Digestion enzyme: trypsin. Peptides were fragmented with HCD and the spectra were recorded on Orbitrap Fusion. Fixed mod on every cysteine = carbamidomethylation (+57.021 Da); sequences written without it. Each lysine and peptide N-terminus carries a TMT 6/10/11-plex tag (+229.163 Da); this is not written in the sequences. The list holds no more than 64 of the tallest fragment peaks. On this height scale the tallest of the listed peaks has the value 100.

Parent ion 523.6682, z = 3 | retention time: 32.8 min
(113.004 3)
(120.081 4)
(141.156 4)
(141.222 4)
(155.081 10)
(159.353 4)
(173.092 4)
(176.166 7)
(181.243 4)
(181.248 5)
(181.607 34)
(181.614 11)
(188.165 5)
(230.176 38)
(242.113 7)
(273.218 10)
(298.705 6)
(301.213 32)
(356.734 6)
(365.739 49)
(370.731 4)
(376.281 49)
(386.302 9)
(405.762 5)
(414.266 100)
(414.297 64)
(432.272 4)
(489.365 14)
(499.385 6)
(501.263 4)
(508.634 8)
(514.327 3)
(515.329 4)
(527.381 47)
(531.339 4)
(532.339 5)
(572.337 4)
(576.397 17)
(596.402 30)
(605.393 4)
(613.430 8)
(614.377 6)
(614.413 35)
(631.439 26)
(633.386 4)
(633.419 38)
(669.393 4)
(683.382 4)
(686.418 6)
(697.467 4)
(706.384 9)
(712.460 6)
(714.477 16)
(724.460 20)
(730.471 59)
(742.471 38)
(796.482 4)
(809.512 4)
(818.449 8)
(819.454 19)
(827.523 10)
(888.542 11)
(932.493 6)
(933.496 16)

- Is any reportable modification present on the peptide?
  Modifications to report: none.

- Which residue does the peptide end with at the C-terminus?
  K (lysine).

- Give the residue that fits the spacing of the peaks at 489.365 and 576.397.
  Between the peaks lies a gap of 87.032, matching serine (S), for which the residue mass is 87.032.

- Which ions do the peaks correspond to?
  y(1) at 376.281; y(2) at 489.365; y(3) at 576.397; y(4) at 633.419; y(5) at 730.471; y(5)²⁺ at 365.739; y(6) at 827.523; y(6)²⁺ at 414.266; b(1) at 301.213; b(2) at 414.297; b(3) at 527.381; b(4) at 614.413; b(5) at 742.471; y(5)-H2O at 712.460; y(5)-H2O²⁺ at 356.734; y(6)-H2O at 809.512; b(4)-H2O at 596.402; b(5)-H2O at 724.460; a(1) at 273.218; a(2) at 386.302; a(3) at 499.385; a(5) at 714.477; int PG at 155.081

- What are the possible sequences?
  ALLSQPPGSLK
P(correct): 0.99